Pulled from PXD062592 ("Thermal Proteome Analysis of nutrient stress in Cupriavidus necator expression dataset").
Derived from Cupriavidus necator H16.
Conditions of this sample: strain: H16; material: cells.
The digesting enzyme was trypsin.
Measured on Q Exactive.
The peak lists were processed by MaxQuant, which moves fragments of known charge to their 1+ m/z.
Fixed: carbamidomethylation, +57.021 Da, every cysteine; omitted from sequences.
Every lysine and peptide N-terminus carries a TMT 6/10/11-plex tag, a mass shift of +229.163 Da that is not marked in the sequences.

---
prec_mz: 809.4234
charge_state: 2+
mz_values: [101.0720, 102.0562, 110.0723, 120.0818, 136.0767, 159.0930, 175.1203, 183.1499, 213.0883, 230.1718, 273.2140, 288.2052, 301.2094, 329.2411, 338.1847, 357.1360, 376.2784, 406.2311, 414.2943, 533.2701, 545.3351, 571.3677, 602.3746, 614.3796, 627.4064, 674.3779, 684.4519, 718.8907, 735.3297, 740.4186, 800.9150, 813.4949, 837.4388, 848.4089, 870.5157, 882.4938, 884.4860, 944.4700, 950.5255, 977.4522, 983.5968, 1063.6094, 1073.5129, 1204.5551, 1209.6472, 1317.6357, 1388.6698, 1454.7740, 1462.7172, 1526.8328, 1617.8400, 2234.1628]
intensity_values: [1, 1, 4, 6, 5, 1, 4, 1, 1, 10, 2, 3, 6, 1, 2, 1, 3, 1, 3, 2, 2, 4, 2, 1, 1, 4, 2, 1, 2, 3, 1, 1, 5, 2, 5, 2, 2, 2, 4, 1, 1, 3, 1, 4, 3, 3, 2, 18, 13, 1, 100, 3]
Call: ALMEYLLCGRY, 0.99
Mods: only the fixed ones | Chemical formula: C70[13C]4H117N16[15N]O19S2 | Error: +4.0 ppm | Intensity explained: 61% | Backbone bonds with an ion: 9 of 10 | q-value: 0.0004 | Neutral mass: 1616.832 Da | Residues whose order the peaks leave open: C8-G9
Explained peaks: 102.06 (Imm-E) | 136.08 (Imm-Y) | 230.17 (tag ion) | 273.21 (a1) | 301.21 (b1) | 338.18 (y2) | 414.29 (b2) | 545.34 (b3) | 674.38 (b4) | 718.89 (b10^2+) | 800.92 (precursor-17^2+) | 837.44 (b5) | 944.47 (y7) | 950.53 (b6) | 1063.61 (b7) | 1073.51 (y8) | 1204.56 (y9) | 1317.64 (y10) | 1617.84 (precursor)